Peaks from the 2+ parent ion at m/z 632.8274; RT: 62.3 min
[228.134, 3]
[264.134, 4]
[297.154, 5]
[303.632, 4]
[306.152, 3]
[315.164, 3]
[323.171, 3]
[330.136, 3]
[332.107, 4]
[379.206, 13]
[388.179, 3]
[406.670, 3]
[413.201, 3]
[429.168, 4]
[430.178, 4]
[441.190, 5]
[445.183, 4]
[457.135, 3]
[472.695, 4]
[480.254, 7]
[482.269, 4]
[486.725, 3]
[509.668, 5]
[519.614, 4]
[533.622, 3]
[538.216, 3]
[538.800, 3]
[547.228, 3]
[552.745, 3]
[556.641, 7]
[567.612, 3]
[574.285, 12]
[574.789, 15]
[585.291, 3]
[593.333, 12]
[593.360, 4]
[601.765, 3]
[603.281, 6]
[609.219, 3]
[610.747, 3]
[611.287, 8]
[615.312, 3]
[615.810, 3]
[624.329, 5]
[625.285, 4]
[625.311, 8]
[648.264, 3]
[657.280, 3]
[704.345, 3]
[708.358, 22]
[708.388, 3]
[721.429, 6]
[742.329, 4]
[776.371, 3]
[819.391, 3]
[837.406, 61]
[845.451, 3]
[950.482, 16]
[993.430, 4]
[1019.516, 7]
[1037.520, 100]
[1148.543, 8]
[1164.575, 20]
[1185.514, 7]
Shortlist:
1. VQSLEDLTGFR: 0.99
Modified residues: none
Monoisotopic mass: 1263.6459 Da
Precursor error: -4.5 ppm
Explained intensity: 58%
Bonds covered: 7 of 10
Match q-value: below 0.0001
Observed mass: 1263.640 Da
Residues the ladder does not order: V1-Q2, G9-R11
Assigned peaks: 228.134 [b2]; 297.154 [b3-H2O]; 315.164 [b3]; 379.206 [y3]; 480.254 [y4]; 574.285 [y10-H2O²⁺]; 574.789 [y10-NH3²⁺]; 593.333 [y5]; 708.358 [y6]; 819.391 [y7-H2O]; 837.406 [y7]; 950.482 [y8]; 1019.516 [y9-H2O]; 1037.520 [y9]; 1148.543 [y10-NH3]

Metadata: The analysed material came from Bos taurus. Conditions of this sample: strain: Holstein (donor dams); material: pooled embryos; setting: developed in vivo; time: blastocyst. The proteins were cleaved with trypsin. Analysis was carried out on timsTOF Pro.